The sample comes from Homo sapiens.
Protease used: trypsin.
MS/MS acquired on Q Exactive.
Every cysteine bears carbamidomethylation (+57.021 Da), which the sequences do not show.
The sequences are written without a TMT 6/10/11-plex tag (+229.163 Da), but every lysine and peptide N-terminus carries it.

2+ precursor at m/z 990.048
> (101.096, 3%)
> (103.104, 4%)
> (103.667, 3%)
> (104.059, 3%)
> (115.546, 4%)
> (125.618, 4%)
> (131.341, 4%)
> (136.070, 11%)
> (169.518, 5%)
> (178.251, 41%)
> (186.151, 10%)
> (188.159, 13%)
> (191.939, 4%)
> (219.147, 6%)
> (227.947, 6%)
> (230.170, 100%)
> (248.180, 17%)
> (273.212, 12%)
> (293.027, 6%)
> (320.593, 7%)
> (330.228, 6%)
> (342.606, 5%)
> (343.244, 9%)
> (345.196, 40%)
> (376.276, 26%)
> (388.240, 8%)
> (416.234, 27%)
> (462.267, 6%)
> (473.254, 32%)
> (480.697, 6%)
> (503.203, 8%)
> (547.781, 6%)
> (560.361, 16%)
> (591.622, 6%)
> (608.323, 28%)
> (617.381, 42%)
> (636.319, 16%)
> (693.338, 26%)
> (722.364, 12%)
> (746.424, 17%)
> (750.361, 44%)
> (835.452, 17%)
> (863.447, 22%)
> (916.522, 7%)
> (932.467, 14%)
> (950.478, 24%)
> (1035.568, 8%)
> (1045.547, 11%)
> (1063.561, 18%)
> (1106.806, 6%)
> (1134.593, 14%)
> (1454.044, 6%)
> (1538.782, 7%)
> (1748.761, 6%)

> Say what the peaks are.
ion	m/z
y1 +K	376.28
y3 +PS	560.36
y4 +G	617.38
y5 +E	746.42
y7 +AV	916.52
b1 +D	345.20
b2 +A	416.23
b3 +G	473.25
b4 +Y	636.32
b5 +G	693.34
b6 +G	750.36
b7 +I	863.45
b8 +S	950.48
b9 +L	1063.56
b10 +A	1134.59
b8-H2O	932.47
b9-H2O	1045.55
a2	388.24
a4	608.32
a6	722.36
a7	835.45
a9	1035.57
whole tag	230.17

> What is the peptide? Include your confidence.
DAGYGGISLAVEGPSK (prob. 99%)

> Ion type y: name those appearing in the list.
y1, y3, y4, y5 and y7.